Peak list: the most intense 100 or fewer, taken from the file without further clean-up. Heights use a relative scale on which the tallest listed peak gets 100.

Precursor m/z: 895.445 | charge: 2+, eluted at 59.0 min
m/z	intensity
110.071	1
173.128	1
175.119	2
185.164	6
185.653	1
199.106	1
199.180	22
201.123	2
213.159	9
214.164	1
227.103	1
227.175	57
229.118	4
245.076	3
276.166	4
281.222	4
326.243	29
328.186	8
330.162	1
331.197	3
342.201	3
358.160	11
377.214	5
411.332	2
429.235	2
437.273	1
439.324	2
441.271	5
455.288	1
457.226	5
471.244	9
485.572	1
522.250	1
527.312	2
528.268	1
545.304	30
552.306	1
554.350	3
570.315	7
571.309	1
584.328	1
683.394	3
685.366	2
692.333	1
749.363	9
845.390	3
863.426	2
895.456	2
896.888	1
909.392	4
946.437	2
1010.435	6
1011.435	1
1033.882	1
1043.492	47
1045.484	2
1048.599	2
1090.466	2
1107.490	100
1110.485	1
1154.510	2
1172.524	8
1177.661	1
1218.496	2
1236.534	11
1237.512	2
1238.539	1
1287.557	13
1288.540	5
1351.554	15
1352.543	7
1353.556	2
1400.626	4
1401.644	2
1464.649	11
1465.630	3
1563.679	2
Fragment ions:
y1	175.119
y2	276.166
y3	377.214
y5	545.304
y6	692.333
y7	749.363
y8	909.392
y9	1010.435
y10	1107.490
y11	1236.534
y12	1351.554
y13	1464.649
b2	227.175
b3	326.243
b4	439.324
b5	554.350
b6	683.394
y5-NH3	528.268
y7-CH4SO	685.366
y8-CH4SO	845.390
y9-CH4SO	946.437
y10-CH4SO	1043.492
y10-NH3	1090.466
y12-CH4SO	1287.557
a2	199.180
a4	411.332
internal LV-CO	185.164
internal PT	199.106
internal LD-CO	201.123
internal LV	213.159
internal EP	227.103
internal LD	229.118
internal DE	245.076
internal VLD	328.186
internal LDE	358.160
internal LVLD	441.271
internal VLDE	457.226
internal LV iso1	214.164
y9 iso1	1011.435
Match: ILVLDEPTC[Carbamidomethyl]GM[Oxidation]PATTR
How sure: 0.99
PTMs: carbamidomethylation on C9 and oxidation on M11
Share of listed intensity explained: 83%
Cleavages seen: 13 of 15
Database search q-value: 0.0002

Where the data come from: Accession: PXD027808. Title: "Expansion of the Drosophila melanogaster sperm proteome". Organism: Drosophila melanogaster. Recorded for this sample: strain: w1118; material: sperm from seminal vesicles; time: 7 days old; medium: cornmeal medium. Proteolytic enzyme: trypsin. Instrument of acquisition: Q Exactive.